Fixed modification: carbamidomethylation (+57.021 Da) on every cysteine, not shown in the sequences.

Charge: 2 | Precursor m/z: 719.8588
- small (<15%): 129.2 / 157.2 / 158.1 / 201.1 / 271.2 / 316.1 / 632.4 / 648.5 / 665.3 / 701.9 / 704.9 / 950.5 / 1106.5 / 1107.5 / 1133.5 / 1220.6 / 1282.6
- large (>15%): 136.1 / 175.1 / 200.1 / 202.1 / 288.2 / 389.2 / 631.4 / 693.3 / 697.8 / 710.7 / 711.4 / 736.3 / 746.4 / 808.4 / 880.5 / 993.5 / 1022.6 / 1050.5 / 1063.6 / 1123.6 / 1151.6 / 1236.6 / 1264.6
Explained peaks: 175.1 -> y1, 288.2 -> y2, 389.2 -> y3, 631.4 -> y5, 746.4 -> y6, 1123.6 -> y9, 202.1 -> b2, 316.1 -> b3, 693.3 -> b6, 808.4 -> b7, 1050.5 -> b9, 1151.6 -> b10, 1264.6 -> b11, 157.2 -> y1-18, 158.1 -> y1-17, 271.2 -> y2-17, 880.5 -> y7-17, 993.5 -> y8-17, 1106.5 -> y9-17, 1220.6 -> y10-17, 1133.5 -> b10-18, 1236.6 -> a11, 710.7 -> p-18^2, 632.4 -> y5 isotope, 1107.5 -> y9-17 isotope
Candidates, best first:
  NSNILEDLETLR + a sodium ion in place of a proton (+21.982 Da) (site open) | 0.90
Source protein: Coatomer subunit delta (ARCN1, P48444) | Measured neutral mass: 1437.703 Da

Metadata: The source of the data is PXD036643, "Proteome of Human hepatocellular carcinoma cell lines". The sample was taken from Homo sapiens. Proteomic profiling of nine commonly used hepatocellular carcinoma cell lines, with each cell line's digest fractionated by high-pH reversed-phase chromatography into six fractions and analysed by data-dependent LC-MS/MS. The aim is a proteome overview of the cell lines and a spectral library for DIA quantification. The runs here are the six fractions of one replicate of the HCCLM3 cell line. Recorded for this sample: run type: fraction series; strain: HCCLM3; material: cultured cells; health: hepatocellular carcinoma; medium: DMEM with 10% fetal bovine serum; extract: whole-cell lysate tryptic peptides, high-pH reversed-phase fractionated; fraction: 3. Proteins were proteolysed with trypsin. For these measurements the instrument was Q Exactive HF and fragmentation was done by HCD. Expect fragment mass errors of up to 0.5 m/z.